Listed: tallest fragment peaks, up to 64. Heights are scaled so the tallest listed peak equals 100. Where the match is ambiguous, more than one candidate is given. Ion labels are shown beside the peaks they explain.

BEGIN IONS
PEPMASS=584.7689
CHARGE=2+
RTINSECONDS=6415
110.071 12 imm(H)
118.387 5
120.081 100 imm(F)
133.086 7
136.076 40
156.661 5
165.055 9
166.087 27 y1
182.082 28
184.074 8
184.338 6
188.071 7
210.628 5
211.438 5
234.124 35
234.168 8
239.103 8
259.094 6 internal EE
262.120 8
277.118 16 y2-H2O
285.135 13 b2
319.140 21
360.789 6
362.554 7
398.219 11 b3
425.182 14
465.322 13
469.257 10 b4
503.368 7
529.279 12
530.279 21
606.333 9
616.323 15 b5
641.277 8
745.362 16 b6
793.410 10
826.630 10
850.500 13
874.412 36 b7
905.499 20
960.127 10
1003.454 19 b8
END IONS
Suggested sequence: FHLAFEEEF - 0.99
PTMs: none; Monoisotopic mass: 1167.5237 Da; Precursor error: -0.4 ppm; Explained intensity: 43%; Backbone bonds with an ion: 7 of 8; From protein: Eukaryotic translation initiation factor 3 subunit I (EIF3I, Q13347); Location: 270-278; Organism: Homo sapiens; Measured neutral mass: 1167.523 Da; Order not fixed by the main ion series: F1-H2

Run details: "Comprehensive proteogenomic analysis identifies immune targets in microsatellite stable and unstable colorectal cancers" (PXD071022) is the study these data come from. The material is from Homo sapiens. Conditions of this sample: material: primary tumor tissue (colon); clinical group: colorectal adenocarcinoma; extract: HLA class I peptides (W6/32 immunoprecipitation). Data were acquired on peptides that had not been treated with a protease. The mass spectrometer was Orbitrap Ascend.